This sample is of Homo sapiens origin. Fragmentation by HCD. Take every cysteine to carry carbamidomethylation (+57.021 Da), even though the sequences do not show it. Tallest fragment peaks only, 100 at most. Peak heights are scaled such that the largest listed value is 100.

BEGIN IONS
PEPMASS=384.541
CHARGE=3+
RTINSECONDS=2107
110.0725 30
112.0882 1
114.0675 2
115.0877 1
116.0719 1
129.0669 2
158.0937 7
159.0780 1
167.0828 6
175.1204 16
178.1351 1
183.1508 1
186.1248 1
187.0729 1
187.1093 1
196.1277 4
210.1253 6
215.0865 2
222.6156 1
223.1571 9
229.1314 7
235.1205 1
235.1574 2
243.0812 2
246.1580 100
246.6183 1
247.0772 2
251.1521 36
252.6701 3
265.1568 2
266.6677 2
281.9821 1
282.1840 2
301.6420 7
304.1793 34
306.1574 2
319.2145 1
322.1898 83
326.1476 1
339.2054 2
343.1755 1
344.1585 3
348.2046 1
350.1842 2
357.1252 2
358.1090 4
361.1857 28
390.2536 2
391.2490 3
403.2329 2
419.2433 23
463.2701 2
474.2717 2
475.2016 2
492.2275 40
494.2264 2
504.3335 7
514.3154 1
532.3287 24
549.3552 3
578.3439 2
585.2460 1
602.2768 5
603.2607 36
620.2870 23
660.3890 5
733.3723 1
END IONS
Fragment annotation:
- 175.1204: y1
- 246.1580: y2
- 361.1857: y3
- 492.2275: y4
- 246.6183: y4(2+)
- 620.2870: y5
- 733.3723: y6
- 251.1521: b2
- 322.1898: b3
- 419.2433: b4
- 210.1253: b4(2+)
- 532.3287: b5
- 266.6677: b5(2+)
- 660.3890: b6
- 158.0937: y1-17
- 229.1314: y2-17
- 343.1755: y3-18
- 344.1585: y3-17
- 475.2016: y4-17
- 602.2768: y5-18
- 603.2607: y5-17
- 301.6420: y5-18(2+)
- 304.1793: b3-18
- 514.3154: b5-18
- 223.1571: a2
- 391.2490: a4
- 504.3335: a5
- 159.0780: internal DA-28
- 187.0729: internal DA
- 247.0772: internal MD
- 282.1840: internal LAP
- 339.2054: internal PLQ
- 110.0725: imm. H
- 112.0882: imm. R-17
Top candidate: HLAPLQMDAR (99%)
Mods: none
Elemental formula: C49H82N16O14S
Explained intensity: 89%
Taxon: Homo sapiens
Order taken from the database: H1-L2